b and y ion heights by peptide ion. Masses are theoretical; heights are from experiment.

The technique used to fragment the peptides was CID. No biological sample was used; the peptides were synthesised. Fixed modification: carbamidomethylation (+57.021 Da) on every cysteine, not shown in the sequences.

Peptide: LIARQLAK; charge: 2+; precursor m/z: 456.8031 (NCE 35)
147.113/15% <y1+>,
218.150/14% <y2+>,
227.175/10% <b2+>,
227.660/3% <b4++>,
298.213/1% <b3+>,
331.234/3% <y3+>,
343.719/16% <y6++>,
348.232/4% <b6++>,
383.750/2% <b7++>,
400.261/27% <y7++>,
582.372/12% <b5+>,
615.394/7% <y5+>,
686.431/73% <y6+>,
695.456/40% <b6+>,
766.493/100% <b7+>,
799.515/4% <y7+>

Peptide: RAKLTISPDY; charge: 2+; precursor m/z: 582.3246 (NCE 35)
182.081/2% <y1+>,
297.108/10% <y2+>,
356.240/4% <b3+>,
385.748/1% <b7++>,
394.161/61% <y3+>,
434.274/6% <b8++>,
469.325/10% <b4+>,
481.193/30% <y4+>,
491.788/100% <b9++>,
570.372/5% <b5+>,
683.456/43% <b6+>,
695.325/2% <y6+>,
770.488/57% <b7+>,
982.568/3% <b9+>

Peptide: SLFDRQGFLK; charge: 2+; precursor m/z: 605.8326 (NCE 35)
201.123/12% <b2+>,
260.197/22% <y2+>,
296.676/2% <y5++>,
310.164/2% <b5++>,
348.192/3% <b3+>,
374.727/27% <y6++>,
402.704/2% <b7++>,
407.265/11% <y3+>,
432.240/5% <y7++>,
463.219/17% <b4+>,
464.287/15% <y4+>,
476.238/9% <b8++>,
505.775/85% <y8++>,
532.780/13% <b9++>,
562.317/21% <y9++>,
592.345/25% <y5+>,
619.320/15% <b5+>,
747.378/12% <b6+>,
748.446/66% <y6+>,
804.400/20% <b7+>,
863.473/26% <y7+>,
951.468/73% <b8+>,
1010.542/35% <y8+>,
1064.552/100% <b9+>

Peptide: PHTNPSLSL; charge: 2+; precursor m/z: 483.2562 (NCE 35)
219.134/62% <y2+>,
235.119/9% <b2+>,
317.651/2% <b6++>,
332.218/7% <y3+>,
336.167/4% <b3+>,
374.193/12% <b7++>,
417.709/76% <b8++>,
419.250/2% <y4+>,
450.210/31% <b4+>,
516.303/36% <y5+>,
547.262/2% <b5+>,
630.346/5% <y6+>,
634.294/15% <b6+>,
731.393/4% <y7+>,
747.378/100% <b7+>,
834.410/23% <b8+>

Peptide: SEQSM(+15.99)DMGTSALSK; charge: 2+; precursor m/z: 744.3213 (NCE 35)
217.082/3% <b2+>,
234.145/17% <y2+>,
345.140/10% <b3+>,
347.229/20% <y3+>,
418.266/15% <y4+>,
432.173/7% <b4+>,
455.221/2% <y9++>,
505.298/34% <y5+>,
528.739/2% <y10++>,
572.255/4% <y11++>,
579.208/11% <b5+>,
606.346/19% <y6+>,
636.284/100% <y12++>,
663.367/83% <y7+>,
694.235/19% <b6+>,
700.805/11% <y13++>,
794.408/33% <y8+>,
825.275/22% <b7+>,
882.297/6% <b8+>,
909.435/55% <y9+>,
983.344/12% <b9+>,
1056.470/27% <y10+>,
1070.376/5% <b10+>,
1141.414/11% <b11+>,
1143.502/68% <y11+>,
1254.498/32% <b12+>,
1271.561/7% <y12+>,
1341.530/9% <b13+>

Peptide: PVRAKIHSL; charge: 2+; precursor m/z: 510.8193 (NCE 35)
219.134/2% <y2+>,
353.230/2% <b3+>,
356.193/8% <y3+>,
401.756/100% <b7++>,
412.759/2% <y7++>,
424.267/1% <b4+>,
445.272/54% <b8++>,
462.293/3% <y8++>,
469.277/4% <y4+>,
552.362/6% <b5+>,
665.446/9% <b6+>,
668.409/2% <y6+>,
802.505/6% <b7+>,
824.510/1% <y7+>,
889.537/1% <b8+>

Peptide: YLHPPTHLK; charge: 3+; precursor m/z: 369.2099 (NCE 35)
130.602/2% <y2++>,
147.113/7% <y1+>,
199.132/2% <y3++>,
249.655/55% <y4++>,
260.197/7% <y2+>,
277.155/32% <b2+>,
298.182/2% <y5++>,
346.708/93% <y6++>,
355.187/5% <b6++>,
397.256/14% <y3+>,
414.214/45% <b3+>,
415.238/100% <y7++>,
423.716/11% <b7++>,
471.780/36% <y8++>,
480.259/16% <b8++>,
498.303/2% <y4+>,
595.356/7% <y5+>,
692.409/32% <y6+>

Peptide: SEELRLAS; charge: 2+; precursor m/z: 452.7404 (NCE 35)
177.087/3% <y2+>,
217.082/31% <b2+>,
290.171/2% <y3+>,
344.703/2% <y6++>,
346.124/11% <b3+>,
364.701/5% <b6++>,
400.219/100% <b7++>,
409.224/1% <y7++>,
446.272/12% <y4+>,
459.209/2% <b4+>,
559.356/14% <y5+>,
615.310/9% <b5+>,
688.399/52% <y6+>,
728.394/9% <b6+>,
799.431/29% <b7+>

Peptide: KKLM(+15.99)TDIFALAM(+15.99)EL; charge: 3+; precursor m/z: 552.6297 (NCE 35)
261.145/3% <y2+>,
408.180/3% <y3+>,
423.741/3% <b7++>,
479.217/6% <y4+>,
497.276/5% <b8++>,
517.317/1% <b4+>,
532.794/9% <b9++>,
589.336/14% <b10++>,
592.301/2% <y5+>,
624.855/10% <b11++>,
663.338/2% <y6+>,
698.372/48% <b12++>,
762.894/100% <b13++>,
764.393/20% <y13++>